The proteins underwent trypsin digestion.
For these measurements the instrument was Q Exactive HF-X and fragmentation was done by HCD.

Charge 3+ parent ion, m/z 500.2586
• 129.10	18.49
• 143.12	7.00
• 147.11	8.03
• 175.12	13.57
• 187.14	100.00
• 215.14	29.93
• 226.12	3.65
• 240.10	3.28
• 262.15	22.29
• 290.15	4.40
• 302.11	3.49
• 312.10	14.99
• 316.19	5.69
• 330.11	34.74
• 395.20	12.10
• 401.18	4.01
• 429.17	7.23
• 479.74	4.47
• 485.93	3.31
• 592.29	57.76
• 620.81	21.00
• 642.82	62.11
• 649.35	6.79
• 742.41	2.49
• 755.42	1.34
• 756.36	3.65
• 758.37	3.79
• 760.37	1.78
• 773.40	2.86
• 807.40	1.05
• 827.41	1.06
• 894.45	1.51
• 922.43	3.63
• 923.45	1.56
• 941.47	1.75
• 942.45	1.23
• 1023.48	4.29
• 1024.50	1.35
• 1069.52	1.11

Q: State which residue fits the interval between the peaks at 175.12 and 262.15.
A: The interval measures 87.03 and matches serine (S), residue mass 87.03.

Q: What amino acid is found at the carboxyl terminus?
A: Arginine, symbol R.

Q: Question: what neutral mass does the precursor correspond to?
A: 1497.754 Da, i.e. (m/z − 1.00728) × 3.

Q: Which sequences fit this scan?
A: TITPQNAPREESR
ID confidence: 0.99

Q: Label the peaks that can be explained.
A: 175.12 -> y1; 187.14 -> a2; 215.14 -> b2; 226.12 -> int(PQ); 262.15 -> y2; 316.19 -> b3; 395.20 -> y10+++; 479.74 -> y8++; 592.29 -> y10++; 642.82 -> y11++; 756.36 -> y6-NH3; 827.41 -> y7-NH3